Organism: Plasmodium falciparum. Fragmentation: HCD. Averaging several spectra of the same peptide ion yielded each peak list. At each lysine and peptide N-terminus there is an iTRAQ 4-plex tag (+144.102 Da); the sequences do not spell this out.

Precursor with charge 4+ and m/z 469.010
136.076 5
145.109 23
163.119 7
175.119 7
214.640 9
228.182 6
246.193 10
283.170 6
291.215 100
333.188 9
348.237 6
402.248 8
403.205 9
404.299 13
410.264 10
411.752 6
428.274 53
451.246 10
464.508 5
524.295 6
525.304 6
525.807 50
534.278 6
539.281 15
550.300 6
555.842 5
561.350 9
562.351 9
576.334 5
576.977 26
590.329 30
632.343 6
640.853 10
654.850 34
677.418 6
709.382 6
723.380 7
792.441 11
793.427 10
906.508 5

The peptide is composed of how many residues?
A total of 11 residues.

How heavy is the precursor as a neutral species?
The neutral mass is 1872.011 Da, from (m/z − 1.00728) × 4.

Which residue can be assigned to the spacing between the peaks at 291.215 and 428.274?
The peaks are 137.059 apart, matching histidine (H) with residue mass 137.059.

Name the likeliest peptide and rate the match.
#1 IYEKIDEEHHK, 0.99

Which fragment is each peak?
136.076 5 immonium Y
145.109 23 whole tag
163.119 7 ?
175.119 7 ?
214.640 9 y2++
228.182 6 ?
246.193 10 ?
283.170 6 y3++
291.215 100 y1
333.188 9 ?
348.237 6 ?
402.248 8 int EK
403.205 9 y5-H2O++
404.299 13 ?
410.264 10 y2-H2O
411.752 6 b4++
428.274 53 y2
451.246 10 ?
464.508 5 prec-H2O++++
524.295 6 ?
525.304 6 ?
525.807 50 b6++
534.278 6 ?
539.281 15 y10+++
550.300 6 b3
555.842 5 ?
561.350 9 ?
562.351 9 ?
576.334 5 ?
576.977 26 ?
590.329 30 b7++
632.343 6 ?
640.853 10 ?
654.850 34 b8++
677.418 6 ?
709.382 6 ?
723.380 7 b9++
792.441 11 ?
793.427 10 ?
906.508 5 ?